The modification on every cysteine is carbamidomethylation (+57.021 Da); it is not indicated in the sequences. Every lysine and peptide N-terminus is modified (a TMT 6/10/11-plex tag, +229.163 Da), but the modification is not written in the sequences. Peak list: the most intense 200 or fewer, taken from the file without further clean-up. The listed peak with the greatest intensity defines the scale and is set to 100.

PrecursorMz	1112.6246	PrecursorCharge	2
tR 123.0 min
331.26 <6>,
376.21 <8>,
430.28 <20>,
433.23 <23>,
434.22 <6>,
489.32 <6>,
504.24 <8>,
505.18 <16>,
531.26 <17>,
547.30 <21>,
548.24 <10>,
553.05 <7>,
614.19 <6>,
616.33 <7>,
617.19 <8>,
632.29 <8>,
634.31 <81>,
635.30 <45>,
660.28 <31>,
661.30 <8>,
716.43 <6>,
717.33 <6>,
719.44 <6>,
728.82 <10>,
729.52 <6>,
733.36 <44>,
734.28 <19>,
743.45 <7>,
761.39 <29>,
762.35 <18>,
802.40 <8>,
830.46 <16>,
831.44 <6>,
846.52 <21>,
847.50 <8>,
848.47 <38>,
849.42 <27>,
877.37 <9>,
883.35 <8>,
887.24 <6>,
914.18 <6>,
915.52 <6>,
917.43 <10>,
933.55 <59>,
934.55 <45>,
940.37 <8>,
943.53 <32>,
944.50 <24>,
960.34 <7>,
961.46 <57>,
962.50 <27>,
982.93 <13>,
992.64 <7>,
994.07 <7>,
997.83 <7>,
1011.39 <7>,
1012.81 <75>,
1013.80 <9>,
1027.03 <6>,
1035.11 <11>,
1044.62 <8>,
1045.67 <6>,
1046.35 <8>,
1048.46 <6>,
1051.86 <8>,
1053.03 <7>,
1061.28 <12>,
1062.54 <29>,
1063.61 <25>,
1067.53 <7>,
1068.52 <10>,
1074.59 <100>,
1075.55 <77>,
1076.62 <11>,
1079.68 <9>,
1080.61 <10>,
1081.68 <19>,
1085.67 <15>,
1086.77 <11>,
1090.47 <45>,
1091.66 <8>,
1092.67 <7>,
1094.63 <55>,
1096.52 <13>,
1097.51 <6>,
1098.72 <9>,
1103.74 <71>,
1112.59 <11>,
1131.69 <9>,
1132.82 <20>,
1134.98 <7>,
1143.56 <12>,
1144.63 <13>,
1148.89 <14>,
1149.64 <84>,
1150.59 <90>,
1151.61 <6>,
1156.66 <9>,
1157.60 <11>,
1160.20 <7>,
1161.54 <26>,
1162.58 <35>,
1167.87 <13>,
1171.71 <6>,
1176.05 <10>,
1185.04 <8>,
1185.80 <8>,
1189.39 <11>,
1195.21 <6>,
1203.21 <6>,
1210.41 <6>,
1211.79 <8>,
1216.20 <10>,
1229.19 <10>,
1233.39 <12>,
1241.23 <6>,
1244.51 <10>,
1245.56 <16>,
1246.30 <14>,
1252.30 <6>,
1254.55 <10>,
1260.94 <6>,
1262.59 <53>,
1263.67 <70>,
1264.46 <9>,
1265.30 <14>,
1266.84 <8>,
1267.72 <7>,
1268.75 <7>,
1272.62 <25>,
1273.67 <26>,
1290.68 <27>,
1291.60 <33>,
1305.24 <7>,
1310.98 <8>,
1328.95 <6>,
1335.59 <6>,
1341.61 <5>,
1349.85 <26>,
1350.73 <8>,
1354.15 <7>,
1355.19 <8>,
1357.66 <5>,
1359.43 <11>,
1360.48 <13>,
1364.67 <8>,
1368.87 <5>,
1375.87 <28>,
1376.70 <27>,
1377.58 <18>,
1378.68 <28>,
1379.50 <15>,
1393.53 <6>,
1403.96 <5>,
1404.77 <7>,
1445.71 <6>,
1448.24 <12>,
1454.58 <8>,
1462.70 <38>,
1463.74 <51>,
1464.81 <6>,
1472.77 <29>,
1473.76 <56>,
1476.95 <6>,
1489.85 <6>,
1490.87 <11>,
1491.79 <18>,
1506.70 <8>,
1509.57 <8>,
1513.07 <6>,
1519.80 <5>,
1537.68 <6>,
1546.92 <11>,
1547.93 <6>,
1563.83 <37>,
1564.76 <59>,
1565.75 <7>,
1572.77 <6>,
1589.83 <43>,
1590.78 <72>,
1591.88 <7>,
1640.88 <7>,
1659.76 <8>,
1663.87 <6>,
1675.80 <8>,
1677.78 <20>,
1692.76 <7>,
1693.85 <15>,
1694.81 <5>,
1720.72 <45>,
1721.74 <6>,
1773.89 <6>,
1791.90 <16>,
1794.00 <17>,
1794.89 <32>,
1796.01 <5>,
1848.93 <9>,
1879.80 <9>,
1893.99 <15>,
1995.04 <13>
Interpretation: TVTETSLLSESLVSN(deam)GK, 45%; anything else, 55%
Measured neutral mass: 2223.235 Da
Identified fragments: 331.26 is b1; 376.21 is y1; 430.28 is b2; 433.23 is y2; 434.22 is y2 isotope; 531.26 is b3; 548.24 is y3; 660.28 is b4; 661.30 is b4 isotope; 716.43 is y5-H2O; 733.36 is a5; 743.45 is b5-H2O; 761.39 is b5; 762.35 is b5 isotope; 830.46 is y6-NH3 or b6-H2O; 847.50 is y6; 848.47 is b6; 917.43 is y7-NH3; 933.55 is a7; 943.53 is b7-H2O; 944.50 is b7-H2O isotope; 961.46 is b7; 962.50 is b7 isotope; 1074.59 is b8; 1075.55 is b8 isotope; 1103.74 is precursor-H2O++; 1143.56 is b9-H2O; 1150.59 is y9; 1151.61 is y9 isotope; 1161.54 is b9; 1263.67 is y10; 1272.62 is b10-H2O; 1290.68 is b10; 1376.70 is y11; 1377.58 is y11 isotope; 1445.71 is y12-H2O; 1463.74 is y12; 1464.81 is y12 isotope; 1472.77 is b12-H2O; 1490.87 is b12; 1564.76 is y13; 1565.75 is y13 isotope; 1589.83 is b13; 1675.80 is y14-H2O; 1693.85 is y14; 1694.81 is y14 isotope; 1773.89 is b15-H2O; 1791.90 is b15; 1794.89 is y15; 1796.01 is y15 isotope; 1848.93 is b16; 1893.99 is y16

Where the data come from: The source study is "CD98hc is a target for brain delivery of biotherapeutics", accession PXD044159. The sample under study is from Homo sapiens. The sample was digested using trypsin. Fragment spectra were generated by CID and measured on Orbitrap Fusion. Low-resolution MS/MS; allow 0.5 m/z on fragment masses.